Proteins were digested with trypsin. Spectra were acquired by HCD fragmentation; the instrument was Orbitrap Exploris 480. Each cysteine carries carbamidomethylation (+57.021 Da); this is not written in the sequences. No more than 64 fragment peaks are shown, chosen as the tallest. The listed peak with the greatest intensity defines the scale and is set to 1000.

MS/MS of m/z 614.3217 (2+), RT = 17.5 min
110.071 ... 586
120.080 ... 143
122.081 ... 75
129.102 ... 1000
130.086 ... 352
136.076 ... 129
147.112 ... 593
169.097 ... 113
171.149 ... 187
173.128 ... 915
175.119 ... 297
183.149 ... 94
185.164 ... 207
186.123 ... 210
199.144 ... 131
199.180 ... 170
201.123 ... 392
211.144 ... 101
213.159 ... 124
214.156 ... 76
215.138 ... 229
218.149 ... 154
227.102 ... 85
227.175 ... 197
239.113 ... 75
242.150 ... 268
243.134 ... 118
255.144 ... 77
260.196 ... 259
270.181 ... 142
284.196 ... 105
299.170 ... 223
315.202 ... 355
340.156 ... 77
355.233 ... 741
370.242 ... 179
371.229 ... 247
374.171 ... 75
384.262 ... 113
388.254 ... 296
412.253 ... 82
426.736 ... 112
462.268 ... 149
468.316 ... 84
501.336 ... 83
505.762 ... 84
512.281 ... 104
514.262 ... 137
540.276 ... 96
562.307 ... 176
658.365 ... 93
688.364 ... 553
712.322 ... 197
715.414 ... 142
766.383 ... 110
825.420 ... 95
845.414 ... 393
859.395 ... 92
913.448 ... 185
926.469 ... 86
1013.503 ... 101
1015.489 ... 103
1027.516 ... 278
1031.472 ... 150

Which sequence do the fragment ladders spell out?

From precursor m/z 614.3217 and charge 2+, the neutral mass comes to 1226.629 Da.

y series from the C-terminal end, starting value H2O + H+ (19.018):
y1 147.112: +128.094 = K
y2 218.149: +71.037 = A
y3 315.202: +97.053 = P
y4 462.268: +147.066 = F
y6 688.364: +226.096 = a gap that could be E + P
y7 825.420: +137.056 = H
y8 926.469: +101.049 = T
y9 1027.516: +101.047 = T
Interval from the last y ion to the full peptide (MH+): 200.12 = a gap that could be L/I + S, or T + V

Reading the b ions from the N-terminus, with a proton (1.007) as the start:
b2 201.123: +200.116 = a gap that could be L/I + S, or T + V
b? 540.276: +339.153 = an unassigned stretch

Result: <gap 200.116>TTH<gap 226.096>FPAK, incomplete where a mass is shown.

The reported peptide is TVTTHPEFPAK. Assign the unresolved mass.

200.116 = TV (calculated 200.116)
226.096 = PE (calculated 226.095)
Peptide mass: 1226.630 Da (calculated).

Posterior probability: 99%
Marked peaks: y1-18 at 129.102, a2 at 173.128, y1 at 147.112, H immonium at 110.071, y6 at 688.364, b2 at 201.123, y3 at 315.202, y1-17 at 130.086, y9 at 1027.516, y2 at 218.149, y4 at 462.268, F immonium at 120.080, y9^2 at 514.262, a5 at 512.281, b5 at 540.276, y7 at 825.420, y8 at 926.469, int PEF at 374.171